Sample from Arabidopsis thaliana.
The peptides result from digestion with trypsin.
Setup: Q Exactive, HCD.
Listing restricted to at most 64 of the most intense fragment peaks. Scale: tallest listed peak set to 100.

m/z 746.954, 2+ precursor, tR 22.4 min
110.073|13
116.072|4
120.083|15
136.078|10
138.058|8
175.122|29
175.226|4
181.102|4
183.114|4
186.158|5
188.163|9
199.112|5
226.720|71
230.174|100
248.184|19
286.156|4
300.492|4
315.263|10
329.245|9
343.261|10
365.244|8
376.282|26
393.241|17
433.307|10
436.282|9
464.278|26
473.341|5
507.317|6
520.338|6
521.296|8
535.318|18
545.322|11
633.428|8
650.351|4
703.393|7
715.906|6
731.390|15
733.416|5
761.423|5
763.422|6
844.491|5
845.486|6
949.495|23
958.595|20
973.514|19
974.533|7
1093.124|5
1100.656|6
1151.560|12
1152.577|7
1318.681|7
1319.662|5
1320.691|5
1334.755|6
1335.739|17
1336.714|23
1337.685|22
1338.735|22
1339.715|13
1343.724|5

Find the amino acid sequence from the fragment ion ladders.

The precursor's neutral mass is 1491.893 Da, given m/z 746.954 and charge 2+.

y ions, from the C-terminus, starting at water plus a proton (19.018):
y1 376.282: +357.264 = K(+229.16)
y2 433.307: +57.025 = G
y3 520.338: +87.031 = S
y4 633.428: +113.090 = L/I
y? 958.595: +325.167 = a gap, left open
y? 1100.656: +142.061 = a gap consistent with A + A
Beyond the last y ion, up to the whole peptide (MH+): 392.24 = Y with the terminal +229.16

We read the b series from the N-terminus, starting from a proton (1.007):
b1 393.241: +392.234 = Y with the terminal +229.16
b2 464.278: +71.037 = A
b3 535.318: +71.040 = A
b5 761.423: +226.105 = tentatively E + P, order unknown

From b 761.423, y 633.428 and the neutral mass: 99.06 = V

Reading, N- to C-terminus: (+229.16)-YAA<226.105>VLSGK(+229.16) (unresolved stretches are given as masses). Any L could be I.

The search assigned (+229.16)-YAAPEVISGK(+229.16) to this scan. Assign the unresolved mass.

- PE: calculated 226.095, observed 226.105
Whole peptide: calculated 1491.870 Da, measured 1491.893.

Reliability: 0.99
Fragment matches: {"136.078": "immonium Y", "230.174": "cleaved tag", "365.244": "a1+", "376.282": "y1+", "393.241": "b1+", "433.307": "y2+", "436.282": "a2+", "464.278": "b2+", "507.317": "a3+", "520.338": "y3+", "535.318": "b3+", "633.428": "y4+", "733.416": "a5+", "761.423": "b5+", "958.595": "y7+", "1100.656": "y9+"}